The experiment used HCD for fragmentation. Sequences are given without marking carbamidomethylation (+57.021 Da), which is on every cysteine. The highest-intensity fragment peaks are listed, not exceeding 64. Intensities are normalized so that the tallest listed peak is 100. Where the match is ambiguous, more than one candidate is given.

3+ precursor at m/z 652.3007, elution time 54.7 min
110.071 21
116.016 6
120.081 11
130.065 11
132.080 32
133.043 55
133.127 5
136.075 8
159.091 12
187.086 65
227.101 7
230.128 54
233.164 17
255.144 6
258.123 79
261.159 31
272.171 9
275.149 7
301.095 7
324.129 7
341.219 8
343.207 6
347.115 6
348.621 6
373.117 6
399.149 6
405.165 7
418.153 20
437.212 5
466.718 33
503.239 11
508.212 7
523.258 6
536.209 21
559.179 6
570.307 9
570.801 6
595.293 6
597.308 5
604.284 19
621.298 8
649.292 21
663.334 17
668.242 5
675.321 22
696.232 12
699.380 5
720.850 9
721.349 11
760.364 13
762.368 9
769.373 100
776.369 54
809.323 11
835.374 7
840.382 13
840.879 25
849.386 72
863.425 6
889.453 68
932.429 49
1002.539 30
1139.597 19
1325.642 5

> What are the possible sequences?
AWCPDGEHILTATCAPR (confidence 99%)

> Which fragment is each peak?
y2 (272.17); y3 (343.21); y4 (503.24); y5 (604.28); y6 (675.32); y7 (776.37); y8 (889.45); y9 (1002.54); y10 (1139.60); y10(2+) (570.31); y12(2+) (663.33); y13(2+) (720.85); y14(2+) (769.37); y15(2+) (849.39); b2 (258.12); b3 (418.15); y2-17 (255.14); y14-18(2+) (760.36); y15-18(2+) (840.38); y15-17(2+) (840.88); a2 (230.13); internal-GEH (324.13); internal-WC (347.12); internal-CPD (373.12); internal-PDGE (399.15); internal-GEHI (437.21); internal-PDGEH (536.21); internal-PDGEHI (649.29); Imm-H (110.07); Imm-C(cam) (133.04); Imm-W (159.09); y13(2+) M+1 (721.35)

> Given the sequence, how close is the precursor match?
The mass error is -1.2 ppm, as the calculated m/z is 652.3015.

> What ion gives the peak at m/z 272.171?
m/z: 272.171 | Ion: y2 | Description: the last 2 residues (PR), charge 1+

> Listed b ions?
b2 and b3.